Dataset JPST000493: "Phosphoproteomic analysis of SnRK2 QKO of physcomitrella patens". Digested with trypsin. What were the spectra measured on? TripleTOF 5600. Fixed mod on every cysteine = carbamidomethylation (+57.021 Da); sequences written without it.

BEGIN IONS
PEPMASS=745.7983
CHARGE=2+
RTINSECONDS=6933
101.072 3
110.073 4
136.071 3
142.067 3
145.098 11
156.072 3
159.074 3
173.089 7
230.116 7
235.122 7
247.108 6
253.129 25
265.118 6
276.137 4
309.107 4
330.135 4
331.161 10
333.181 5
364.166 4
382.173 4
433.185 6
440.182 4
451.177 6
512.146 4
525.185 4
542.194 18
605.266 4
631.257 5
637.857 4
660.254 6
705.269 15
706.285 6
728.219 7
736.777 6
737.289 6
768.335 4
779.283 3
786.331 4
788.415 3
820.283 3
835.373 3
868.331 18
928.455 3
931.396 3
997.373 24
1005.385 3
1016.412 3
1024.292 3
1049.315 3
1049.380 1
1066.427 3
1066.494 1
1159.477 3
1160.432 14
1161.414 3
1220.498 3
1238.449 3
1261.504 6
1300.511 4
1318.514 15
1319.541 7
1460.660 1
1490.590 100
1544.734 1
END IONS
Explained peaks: precursor 1490.59 | y2 253.13 | y7 997.37 | y4 542.19 | y6 868.33 | y5 705.27 | y10 1318.51 | y8 1160.43 | a2 145.10 | b4 331.16 | b2 173.09 | b3 230.12 | TY-H2O internal 247.11 | TY internal 265.12 | precursor-NH3^2 737.29 | y9 1261.50 | y9^2 631.26 | b7-H2O 768.34 | immonium H 110.07 | y3-H2O 364.17 | y3 382.17 | b6-H2O 605.27 | b7 786.33 | y10-H2O 1300.51 | b8-H2O 931.40 | b10 1238.45
Likeliest peptide: TAGTYEYYCEPH
Probability: 0.99
Runners-up: none close
Molecular formula: C66H87N15O23S
Precursor error: +0.0 ppm
Share of listed intensity explained: 70%
Backbone bonds with an ion: 9 of 11
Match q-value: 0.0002
Neutral mass: 1489.582 Da
Order taken from the database: T1-A2, P11-H12